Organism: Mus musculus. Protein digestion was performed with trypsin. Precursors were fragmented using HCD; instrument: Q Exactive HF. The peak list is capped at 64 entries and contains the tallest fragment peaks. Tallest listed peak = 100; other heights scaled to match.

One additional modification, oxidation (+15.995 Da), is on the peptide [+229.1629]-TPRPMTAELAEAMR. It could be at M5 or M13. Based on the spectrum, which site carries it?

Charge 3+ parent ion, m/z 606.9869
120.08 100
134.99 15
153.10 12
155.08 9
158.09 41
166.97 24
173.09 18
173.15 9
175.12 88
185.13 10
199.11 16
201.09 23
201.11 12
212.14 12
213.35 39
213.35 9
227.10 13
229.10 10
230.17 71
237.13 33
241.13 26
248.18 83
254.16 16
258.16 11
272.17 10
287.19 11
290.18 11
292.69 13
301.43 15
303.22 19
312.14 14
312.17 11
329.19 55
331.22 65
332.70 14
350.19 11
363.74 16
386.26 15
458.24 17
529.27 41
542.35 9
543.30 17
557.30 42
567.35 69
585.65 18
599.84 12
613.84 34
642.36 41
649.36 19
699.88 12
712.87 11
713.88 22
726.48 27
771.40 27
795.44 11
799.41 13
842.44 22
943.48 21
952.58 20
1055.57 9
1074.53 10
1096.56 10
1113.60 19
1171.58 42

Ion evidence (b8^2 at 557.30, b9^2 at 613.84 and b11^2 at 713.88) fits M13, not M5. The modification sits at M13, so the peptide is [+229.1629]-TPRPMTAELAEAM[+15.9949]R.

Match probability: 99%
Fragment annotation:
y1-17	158.09
y1	175.12
tag ion	230.17
y2-64	258.16
b3^2	292.69
a1	303.22
y3-64	329.19
b1	331.22
b4-17^2	332.70
y4-64	458.24
y5-64	529.27
b8^2	557.30
b3-17	567.35
precursor-64^3	585.65
b9^2	613.84
y6-64	642.36
b10^2	649.36
b11^2	713.88
y7-64	771.40
b5-17	795.44
y8-64	842.44
y9-64	943.48
y10-64	1074.53
b8-17	1096.56
b8	1113.60
y11-64	1171.58